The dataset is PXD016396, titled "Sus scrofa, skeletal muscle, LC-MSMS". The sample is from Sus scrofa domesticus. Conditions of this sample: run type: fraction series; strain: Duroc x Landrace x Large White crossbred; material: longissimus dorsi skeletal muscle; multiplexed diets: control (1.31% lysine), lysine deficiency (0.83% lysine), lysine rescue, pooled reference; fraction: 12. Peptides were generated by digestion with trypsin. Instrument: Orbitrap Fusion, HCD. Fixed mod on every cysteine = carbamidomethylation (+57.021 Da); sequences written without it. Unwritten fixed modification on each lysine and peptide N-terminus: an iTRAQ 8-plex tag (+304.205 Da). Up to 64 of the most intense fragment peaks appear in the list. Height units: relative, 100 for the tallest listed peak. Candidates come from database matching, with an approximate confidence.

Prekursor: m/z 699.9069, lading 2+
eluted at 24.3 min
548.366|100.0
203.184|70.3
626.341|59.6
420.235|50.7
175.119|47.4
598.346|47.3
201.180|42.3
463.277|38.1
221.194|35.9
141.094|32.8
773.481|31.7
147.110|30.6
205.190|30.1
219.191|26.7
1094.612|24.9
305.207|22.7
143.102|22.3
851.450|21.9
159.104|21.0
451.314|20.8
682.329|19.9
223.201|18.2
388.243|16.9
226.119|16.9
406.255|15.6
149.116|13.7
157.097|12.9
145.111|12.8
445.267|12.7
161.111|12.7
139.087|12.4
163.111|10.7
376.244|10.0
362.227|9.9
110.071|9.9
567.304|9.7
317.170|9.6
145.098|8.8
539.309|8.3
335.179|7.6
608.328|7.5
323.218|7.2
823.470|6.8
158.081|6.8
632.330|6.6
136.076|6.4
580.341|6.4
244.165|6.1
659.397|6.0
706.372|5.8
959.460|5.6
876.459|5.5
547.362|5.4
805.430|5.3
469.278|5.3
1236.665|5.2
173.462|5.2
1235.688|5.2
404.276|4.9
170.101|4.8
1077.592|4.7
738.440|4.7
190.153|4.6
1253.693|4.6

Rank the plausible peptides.
TGYPQPK
Confidence: near certain, 98%

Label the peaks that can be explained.
136.076 (immonium Y) | 406.255 (b_1) | 445.267 (b_2-H2O) | 451.314 (y_1) | 463.277 (b_2) | 548.366 (y_2) | 598.346 (a_3) | 608.328 (b_3-H2O) | 626.341 (b_3) | 659.397 (y_3-NH3) | 773.481 (y_4) | 851.450 (b_5)

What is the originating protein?
Titin (A0A8D0P1X1), residues 1815 to 1821 (not unique: other genes encoding it, 31).

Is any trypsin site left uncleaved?
Zero missed sites.